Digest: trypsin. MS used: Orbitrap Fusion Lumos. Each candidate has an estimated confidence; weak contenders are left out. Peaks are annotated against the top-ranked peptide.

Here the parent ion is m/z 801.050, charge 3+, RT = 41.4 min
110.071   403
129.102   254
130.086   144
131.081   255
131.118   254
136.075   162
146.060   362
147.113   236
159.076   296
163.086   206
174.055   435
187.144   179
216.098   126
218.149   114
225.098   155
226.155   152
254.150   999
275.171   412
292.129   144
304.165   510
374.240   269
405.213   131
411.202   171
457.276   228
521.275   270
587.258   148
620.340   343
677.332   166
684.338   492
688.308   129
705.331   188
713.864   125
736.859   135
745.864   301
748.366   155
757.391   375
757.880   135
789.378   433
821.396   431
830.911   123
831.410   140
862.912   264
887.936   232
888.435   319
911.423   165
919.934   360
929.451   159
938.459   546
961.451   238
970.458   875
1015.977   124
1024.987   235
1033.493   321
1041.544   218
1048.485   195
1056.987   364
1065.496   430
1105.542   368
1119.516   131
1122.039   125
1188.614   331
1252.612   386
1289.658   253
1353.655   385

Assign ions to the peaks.
147.113 -> y1 | 218.149 -> y2 | 275.171 -> y3 | 374.240 -> y4 | 521.275 -> y5 | 684.338 -> y6 | 821.396 -> y7 | 411.202 -> y7++ | 1105.542 -> y10 | 1252.612 -> y11 | 1353.655 -> y12 | 745.864 -> y13++ | 789.378 -> y14++ | 862.912 -> y15++ | 919.934 -> y16++ | 970.458 -> y17++ | 1065.496 -> y18++ | 1122.039 -> y19++ | 748.366 -> y19+++ | 159.076 -> b2 | 911.423 -> b8 | 1048.485 -> b9 | 129.102 -> y1-H2O | 130.086 -> y1-NH3 | 457.276 -> y5-CH4SO | 620.340 -> y6-CH4SO | 1041.544 -> y10-CH4SO | 1188.614 -> y11-CH4SO | 1289.658 -> y12-CH4SO | 713.864 -> y13-CH4SO++ | 736.859 -> y13-H2O++ | 830.911 -> y15-CH4SO++ | 887.936 -> y16-CH4SO++ | 938.459 -> y17-CH4SO++ | 961.451 -> y17-H2O++ | 1033.493 -> y18-CH4SO++ | 1056.987 -> y18-NH3++ | 254.150 -> b3-H2O | 1119.516 -> b20-NH3++ | 131.081 -> a2 | 216.098 -> TN internal | 225.098 -> SH internal | 292.129 -> W[Trp->Kynurenin]T internal | 304.165 -> LW[Trp->Kynurenin] internal | 405.213 -> TLW[Trp->Kynurenin] internal | 110.071 -> immonium H | 136.075 -> immonium Y | 831.410 -> y15-CH4SO++ isotope | 888.435 -> y16-CH4SO++ isotope

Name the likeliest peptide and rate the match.
GTLW[Trp->Kynurenin]TNFSHTFGNLHYM[Oxidation]VGAK, probability 0.90